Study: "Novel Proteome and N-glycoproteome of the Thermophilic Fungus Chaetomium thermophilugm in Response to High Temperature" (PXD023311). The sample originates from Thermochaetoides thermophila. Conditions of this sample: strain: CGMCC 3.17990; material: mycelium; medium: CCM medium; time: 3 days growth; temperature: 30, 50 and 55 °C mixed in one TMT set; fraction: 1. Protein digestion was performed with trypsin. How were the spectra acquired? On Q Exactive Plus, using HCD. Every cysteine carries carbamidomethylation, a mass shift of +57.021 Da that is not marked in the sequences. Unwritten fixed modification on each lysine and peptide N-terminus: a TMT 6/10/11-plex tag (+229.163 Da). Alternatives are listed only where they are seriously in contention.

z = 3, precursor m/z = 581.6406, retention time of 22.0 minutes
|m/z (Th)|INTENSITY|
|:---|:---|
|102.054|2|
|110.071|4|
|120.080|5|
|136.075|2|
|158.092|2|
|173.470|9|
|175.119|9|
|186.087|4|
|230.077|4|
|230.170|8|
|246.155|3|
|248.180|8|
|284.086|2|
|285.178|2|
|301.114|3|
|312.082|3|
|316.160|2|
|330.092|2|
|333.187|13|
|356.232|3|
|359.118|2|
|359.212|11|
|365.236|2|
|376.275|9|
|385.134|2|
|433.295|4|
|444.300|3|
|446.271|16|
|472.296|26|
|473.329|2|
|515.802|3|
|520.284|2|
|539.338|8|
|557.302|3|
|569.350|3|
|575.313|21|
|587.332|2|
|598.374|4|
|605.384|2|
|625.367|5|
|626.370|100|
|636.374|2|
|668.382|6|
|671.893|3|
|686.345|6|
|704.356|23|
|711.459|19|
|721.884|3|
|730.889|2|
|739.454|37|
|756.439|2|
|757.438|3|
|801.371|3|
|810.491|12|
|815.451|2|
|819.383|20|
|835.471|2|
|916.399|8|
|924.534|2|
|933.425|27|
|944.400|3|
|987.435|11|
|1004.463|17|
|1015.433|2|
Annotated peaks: 175.119 y1; 246.155 y2; 333.187 y3; 446.271 y4; 575.313 y5; 704.356 y6; 819.383 y7; 933.425 y8; 1004.463 y9; 359.212 b1; 472.296 b2; 569.350 b3; 626.370 b4; 739.454 b5; 810.491 b6; 924.534 b7; 158.092 y1-NH3; 316.160 y3-NH3; 557.302 y5-H2O; 686.345 y6-H2O; 801.371 y7-H2O; 916.399 y8-NH3; 987.435 y9-NH3; 444.300 a2; 598.374 a4; 711.459 a5; 186.087 internal AN; 230.077 internal ND; 301.114 internal AND; 359.118 internal NDE; 102.054 imm E; 230.170 tag ion
Best match: ELPGIANDEELSAR
Estimated confidence: 99%
Molecular formula: C71[13C]4H124N19[15N]O27 | Monoisotopic mass: 1741.9049 Da | Error: -2.8 ppm | Intensity explained: 80% | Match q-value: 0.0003 | Protein match: Signal recognition particle subunit SRP68 (CTHT_0033730, G0S5V2) | Order not fixed by the main ion series: none